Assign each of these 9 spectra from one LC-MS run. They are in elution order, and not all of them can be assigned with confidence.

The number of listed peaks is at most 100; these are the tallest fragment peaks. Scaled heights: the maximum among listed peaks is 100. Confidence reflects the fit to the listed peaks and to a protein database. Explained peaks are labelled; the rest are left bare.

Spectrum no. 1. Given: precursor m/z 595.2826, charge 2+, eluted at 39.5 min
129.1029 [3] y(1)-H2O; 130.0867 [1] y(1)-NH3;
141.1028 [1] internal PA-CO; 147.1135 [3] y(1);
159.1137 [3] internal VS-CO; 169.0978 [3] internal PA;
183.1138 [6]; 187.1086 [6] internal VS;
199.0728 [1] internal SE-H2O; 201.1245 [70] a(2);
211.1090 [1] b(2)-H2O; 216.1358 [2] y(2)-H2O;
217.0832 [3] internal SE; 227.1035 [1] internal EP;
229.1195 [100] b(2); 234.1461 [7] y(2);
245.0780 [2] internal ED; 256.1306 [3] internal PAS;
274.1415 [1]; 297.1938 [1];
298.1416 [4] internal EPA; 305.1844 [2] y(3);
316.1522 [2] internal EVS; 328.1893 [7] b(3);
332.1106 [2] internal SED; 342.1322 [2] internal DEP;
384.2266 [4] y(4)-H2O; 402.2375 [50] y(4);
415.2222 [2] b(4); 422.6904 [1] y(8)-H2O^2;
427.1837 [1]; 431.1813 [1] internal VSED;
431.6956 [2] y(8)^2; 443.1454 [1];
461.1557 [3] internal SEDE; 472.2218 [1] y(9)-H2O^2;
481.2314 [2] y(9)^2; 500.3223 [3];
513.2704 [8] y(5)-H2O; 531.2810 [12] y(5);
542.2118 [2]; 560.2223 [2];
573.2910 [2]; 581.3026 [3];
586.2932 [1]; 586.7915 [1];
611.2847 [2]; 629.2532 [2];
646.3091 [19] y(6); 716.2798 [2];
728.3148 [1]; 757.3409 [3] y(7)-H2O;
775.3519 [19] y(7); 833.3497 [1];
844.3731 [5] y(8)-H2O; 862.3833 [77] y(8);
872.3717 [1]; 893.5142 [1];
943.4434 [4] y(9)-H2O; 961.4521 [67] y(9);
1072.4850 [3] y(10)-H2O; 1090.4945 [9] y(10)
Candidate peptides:
#1 VEVSEDEPASK | 0.99
Precursor mass error: -0.3 ppm; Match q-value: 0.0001; Order taken from the database: none

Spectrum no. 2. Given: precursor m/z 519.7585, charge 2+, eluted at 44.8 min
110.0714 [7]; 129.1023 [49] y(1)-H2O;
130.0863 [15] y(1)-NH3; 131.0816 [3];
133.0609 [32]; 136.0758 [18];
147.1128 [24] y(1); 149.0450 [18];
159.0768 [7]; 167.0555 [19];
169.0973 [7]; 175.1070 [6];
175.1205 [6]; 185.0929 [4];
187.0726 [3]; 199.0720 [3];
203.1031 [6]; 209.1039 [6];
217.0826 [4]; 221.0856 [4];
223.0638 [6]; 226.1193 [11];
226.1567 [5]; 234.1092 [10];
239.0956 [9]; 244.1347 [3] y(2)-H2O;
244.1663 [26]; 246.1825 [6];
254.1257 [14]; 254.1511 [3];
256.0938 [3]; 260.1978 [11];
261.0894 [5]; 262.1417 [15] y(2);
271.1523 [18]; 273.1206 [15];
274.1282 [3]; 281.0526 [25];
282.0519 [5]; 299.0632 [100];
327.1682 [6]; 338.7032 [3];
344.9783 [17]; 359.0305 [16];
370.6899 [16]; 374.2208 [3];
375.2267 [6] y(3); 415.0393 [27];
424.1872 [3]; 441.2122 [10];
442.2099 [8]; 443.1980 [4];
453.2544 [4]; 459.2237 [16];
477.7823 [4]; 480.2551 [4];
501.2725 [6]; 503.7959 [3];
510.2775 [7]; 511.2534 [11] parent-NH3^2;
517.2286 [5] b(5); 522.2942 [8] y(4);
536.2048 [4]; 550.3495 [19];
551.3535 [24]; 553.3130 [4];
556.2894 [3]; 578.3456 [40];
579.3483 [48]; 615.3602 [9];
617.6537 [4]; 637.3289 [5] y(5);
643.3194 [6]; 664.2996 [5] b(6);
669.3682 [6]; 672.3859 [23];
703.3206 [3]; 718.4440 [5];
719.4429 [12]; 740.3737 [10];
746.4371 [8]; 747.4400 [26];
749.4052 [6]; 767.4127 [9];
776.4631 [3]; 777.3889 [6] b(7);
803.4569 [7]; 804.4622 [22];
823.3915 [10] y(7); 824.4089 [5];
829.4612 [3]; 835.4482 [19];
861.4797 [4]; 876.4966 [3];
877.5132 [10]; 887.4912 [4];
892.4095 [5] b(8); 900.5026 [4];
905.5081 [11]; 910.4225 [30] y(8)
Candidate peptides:
#1 KSADDFIDK | 0.90
Precursor mass error: -0.5 ppm; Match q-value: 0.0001; Order taken from the database: A3-D4

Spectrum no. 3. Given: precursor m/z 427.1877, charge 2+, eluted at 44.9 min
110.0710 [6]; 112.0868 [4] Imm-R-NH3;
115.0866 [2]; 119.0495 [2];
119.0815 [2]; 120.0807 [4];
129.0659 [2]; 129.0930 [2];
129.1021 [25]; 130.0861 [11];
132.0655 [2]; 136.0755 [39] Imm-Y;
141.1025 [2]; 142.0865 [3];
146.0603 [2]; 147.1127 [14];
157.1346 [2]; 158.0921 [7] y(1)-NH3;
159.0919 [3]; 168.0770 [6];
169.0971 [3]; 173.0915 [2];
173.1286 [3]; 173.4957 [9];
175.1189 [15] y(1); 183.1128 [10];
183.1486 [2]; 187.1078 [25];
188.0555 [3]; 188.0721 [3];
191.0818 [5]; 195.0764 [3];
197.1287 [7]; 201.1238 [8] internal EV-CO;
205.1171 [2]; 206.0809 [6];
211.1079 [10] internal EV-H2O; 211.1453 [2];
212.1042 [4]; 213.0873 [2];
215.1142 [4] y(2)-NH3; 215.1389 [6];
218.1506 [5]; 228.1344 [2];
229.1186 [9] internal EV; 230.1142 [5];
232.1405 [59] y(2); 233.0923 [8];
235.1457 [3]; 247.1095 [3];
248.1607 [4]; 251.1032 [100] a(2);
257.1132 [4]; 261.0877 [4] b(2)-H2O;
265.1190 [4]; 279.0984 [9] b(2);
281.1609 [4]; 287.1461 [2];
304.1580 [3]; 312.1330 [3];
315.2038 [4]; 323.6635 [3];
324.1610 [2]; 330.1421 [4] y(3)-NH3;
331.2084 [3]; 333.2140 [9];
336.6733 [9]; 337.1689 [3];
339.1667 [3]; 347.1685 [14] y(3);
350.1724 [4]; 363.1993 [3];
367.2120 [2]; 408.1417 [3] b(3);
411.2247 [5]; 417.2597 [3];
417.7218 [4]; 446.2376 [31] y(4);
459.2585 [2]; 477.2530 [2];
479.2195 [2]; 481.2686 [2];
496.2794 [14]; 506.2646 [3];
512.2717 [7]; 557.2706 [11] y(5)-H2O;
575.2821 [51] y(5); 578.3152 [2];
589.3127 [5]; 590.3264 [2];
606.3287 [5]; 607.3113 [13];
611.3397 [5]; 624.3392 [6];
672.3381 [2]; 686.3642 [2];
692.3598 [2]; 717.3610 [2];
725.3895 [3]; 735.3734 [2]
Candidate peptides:
#1 DYEVDGR | 0.99
Precursor mass error: -0.6 ppm; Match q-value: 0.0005; Order taken from the database: D1-Y2

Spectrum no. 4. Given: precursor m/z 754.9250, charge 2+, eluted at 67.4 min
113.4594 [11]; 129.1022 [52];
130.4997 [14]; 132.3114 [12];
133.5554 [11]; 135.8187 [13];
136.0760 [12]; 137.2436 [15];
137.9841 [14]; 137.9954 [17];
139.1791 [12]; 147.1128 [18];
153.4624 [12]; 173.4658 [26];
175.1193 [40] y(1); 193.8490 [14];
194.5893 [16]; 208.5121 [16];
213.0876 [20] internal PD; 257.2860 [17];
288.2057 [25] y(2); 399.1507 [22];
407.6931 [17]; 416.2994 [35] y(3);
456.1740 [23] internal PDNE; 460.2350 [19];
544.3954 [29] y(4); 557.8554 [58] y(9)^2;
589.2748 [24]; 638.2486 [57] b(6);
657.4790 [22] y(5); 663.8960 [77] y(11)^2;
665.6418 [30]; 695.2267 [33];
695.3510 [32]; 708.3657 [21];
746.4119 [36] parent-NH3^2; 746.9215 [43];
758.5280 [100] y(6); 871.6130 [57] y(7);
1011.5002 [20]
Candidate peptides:
#1 [-17.0265]-QAPDNEITIKKLR | 0.99
Precursor mass error: -0.3 ppm; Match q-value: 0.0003; Order taken from the database: Q1-A2, P3-D4, N5-E6

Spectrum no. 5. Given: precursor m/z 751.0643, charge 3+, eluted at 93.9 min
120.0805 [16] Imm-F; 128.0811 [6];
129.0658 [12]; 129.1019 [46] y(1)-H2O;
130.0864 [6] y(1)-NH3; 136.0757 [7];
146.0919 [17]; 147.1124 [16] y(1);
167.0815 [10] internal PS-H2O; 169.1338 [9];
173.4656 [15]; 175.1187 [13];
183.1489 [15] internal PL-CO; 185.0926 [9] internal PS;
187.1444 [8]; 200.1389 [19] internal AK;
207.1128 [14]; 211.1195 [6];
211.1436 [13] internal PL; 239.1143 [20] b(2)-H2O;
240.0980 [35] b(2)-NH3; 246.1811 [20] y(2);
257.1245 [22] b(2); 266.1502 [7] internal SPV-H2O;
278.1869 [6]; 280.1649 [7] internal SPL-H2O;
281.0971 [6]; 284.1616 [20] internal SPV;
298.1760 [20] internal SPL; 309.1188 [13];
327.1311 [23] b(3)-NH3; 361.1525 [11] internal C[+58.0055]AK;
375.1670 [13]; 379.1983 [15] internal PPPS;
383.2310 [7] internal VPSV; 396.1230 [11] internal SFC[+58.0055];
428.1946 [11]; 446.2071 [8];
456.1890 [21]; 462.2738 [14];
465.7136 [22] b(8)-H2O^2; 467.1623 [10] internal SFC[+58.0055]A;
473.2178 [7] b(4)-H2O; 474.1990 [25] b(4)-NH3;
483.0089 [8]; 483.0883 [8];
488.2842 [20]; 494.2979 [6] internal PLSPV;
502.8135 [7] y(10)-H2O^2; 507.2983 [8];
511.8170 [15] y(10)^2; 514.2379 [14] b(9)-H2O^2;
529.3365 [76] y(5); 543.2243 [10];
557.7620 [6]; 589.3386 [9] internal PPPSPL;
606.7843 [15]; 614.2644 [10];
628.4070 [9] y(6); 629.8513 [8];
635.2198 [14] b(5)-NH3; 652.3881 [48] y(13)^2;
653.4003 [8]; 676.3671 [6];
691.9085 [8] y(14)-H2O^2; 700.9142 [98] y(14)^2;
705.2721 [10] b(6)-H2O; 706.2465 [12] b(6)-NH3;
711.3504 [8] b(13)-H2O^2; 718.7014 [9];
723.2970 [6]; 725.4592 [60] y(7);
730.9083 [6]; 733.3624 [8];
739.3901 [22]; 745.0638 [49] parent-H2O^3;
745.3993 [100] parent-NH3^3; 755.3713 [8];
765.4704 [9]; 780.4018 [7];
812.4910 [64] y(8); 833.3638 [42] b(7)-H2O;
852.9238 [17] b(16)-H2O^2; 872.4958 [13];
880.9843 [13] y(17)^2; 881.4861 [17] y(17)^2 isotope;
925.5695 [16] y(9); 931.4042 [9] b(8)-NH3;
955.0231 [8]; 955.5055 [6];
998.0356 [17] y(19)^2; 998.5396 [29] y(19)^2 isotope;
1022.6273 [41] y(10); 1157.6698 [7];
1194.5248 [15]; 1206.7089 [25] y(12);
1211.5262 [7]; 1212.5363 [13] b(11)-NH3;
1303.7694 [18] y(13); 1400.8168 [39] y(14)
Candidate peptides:
#1 QQSFC[+58.0055]AKPPPSPLSPVPSVVK | 0.99
Precursor mass error: -0.3 ppm; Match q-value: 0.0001; Order taken from the database: S3-F4, C5-K7, P10-S11, P17-V19

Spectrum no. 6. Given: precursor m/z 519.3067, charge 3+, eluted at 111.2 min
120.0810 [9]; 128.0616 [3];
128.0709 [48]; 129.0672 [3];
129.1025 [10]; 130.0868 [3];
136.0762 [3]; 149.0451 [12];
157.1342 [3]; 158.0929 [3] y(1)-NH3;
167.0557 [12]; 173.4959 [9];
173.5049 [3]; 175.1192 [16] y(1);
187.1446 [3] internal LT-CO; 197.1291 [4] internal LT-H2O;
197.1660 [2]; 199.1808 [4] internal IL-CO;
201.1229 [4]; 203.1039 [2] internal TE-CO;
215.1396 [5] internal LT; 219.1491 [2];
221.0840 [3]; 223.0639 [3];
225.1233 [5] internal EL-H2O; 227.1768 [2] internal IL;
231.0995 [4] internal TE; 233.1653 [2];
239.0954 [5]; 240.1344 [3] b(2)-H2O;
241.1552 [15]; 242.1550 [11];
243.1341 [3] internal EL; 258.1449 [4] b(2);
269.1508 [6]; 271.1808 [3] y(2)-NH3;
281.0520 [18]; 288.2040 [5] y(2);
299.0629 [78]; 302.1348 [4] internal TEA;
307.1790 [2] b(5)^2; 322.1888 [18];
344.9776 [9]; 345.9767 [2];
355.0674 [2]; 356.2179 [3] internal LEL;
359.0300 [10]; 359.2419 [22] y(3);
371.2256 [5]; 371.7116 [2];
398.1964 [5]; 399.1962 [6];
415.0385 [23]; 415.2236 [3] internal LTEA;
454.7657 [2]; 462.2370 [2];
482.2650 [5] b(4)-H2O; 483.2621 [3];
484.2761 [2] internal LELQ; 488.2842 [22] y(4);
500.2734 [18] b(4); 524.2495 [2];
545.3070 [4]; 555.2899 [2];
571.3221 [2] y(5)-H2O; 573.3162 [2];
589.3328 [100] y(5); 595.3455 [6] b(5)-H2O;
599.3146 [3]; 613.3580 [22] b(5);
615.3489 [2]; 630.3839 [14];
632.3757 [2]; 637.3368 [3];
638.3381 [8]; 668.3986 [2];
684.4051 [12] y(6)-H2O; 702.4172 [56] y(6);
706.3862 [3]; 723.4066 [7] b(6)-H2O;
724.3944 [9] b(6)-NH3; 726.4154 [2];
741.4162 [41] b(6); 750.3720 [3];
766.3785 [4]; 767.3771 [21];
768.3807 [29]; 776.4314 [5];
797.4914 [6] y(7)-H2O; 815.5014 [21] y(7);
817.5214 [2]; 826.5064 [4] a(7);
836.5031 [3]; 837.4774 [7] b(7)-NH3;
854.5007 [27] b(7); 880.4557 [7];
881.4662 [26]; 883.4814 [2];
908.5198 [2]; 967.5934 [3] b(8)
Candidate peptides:
#1 KELELQILTEAIR | 0.99
Precursor mass error: +0.1 ppm; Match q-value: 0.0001; Order taken from the database: K1-E2, L3-E4

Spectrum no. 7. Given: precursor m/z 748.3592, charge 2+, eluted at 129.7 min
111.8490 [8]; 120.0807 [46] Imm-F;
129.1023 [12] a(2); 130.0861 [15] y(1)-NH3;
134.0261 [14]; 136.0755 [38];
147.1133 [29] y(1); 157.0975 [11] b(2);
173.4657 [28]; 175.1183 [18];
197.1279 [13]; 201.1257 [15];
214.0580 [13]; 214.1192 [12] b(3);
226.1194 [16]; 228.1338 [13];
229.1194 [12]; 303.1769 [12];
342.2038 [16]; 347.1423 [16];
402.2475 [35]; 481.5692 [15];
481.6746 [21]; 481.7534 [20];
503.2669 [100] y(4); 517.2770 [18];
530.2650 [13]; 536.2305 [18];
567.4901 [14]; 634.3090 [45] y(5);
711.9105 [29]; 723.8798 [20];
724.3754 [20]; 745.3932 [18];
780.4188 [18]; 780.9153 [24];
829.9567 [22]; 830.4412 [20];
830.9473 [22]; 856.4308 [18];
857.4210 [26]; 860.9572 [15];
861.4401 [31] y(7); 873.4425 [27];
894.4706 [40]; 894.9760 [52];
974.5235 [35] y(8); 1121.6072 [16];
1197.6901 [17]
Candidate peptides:
#1 VGGC[+58.0055]FLNLMPQMK | 0.99
Precursor mass error: +0.4 ppm; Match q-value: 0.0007; Order taken from the database: V1-G2, C4-F5, N7-L8, P10-M12

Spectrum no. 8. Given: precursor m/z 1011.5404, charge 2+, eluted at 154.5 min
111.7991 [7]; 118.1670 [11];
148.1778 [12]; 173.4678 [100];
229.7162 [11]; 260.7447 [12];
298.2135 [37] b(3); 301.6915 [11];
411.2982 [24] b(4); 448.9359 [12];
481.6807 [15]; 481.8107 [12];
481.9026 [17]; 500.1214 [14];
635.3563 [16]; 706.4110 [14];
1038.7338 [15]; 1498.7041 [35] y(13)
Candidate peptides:
#1 ALLLLPVEQGFTFSGIC[+58.0055]R | 0.60

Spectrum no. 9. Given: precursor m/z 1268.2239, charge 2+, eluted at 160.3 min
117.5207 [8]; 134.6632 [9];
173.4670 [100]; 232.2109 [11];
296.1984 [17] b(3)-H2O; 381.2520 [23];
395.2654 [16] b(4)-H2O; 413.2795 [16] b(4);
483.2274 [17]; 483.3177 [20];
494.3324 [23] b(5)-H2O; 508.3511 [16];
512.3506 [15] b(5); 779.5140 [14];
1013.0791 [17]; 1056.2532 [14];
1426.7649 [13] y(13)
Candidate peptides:
#1 LLSVVLPTASQPQLLALLDSATER | 0.60

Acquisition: Taxonomy: Homo sapiens. The sample: material: immortalized podocytes, streptavidin pulldown; treatment: BioID bait Rac1; genotype: nucleotide-free mutant. Proteins were digested with trypsin. Recorded on Orbitrap Fusion.